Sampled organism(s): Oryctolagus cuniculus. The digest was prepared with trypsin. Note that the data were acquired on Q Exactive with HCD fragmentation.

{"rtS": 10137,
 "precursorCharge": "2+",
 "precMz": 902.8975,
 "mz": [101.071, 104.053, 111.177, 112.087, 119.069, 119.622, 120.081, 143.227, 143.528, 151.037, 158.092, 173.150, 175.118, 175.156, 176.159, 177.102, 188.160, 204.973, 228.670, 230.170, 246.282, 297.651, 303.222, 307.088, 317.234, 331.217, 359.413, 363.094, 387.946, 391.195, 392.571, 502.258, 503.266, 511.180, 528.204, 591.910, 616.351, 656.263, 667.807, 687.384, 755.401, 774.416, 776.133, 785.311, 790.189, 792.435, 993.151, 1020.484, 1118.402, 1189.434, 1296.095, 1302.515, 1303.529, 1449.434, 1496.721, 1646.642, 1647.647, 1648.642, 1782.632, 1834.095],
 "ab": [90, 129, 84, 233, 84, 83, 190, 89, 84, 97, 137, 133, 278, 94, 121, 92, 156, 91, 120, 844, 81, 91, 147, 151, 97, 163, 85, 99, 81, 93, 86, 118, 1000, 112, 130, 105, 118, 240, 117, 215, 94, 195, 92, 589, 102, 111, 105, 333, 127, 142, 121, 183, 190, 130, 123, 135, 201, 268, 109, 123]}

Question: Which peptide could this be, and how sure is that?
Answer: [+229.1629]-TGDIASMDEQGFC[+45.9877]R (0.99)

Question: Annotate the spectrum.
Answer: b3 = 503.27; tag ion = 230.17; y6 = 785.31; b8 = 1020.48; y1 = 175.12; y5 = 656.26; R-NH3 immonium = 112.09; b5 = 687.38; b6 = 774.42; F immonium = 120.08; y11 iso1 = 1303.53; y11 = 1302.52; b1 = 331.22; y2-NH3 = 307.09; a1 = 303.22; y10 = 1189.43; y1-NH3 = 158.09; y4 = 528.20; M immonium = 104.05; y9 = 1118.40; b4 = 616.35; y4-NH3 = 511.18; Q immonium = 101.07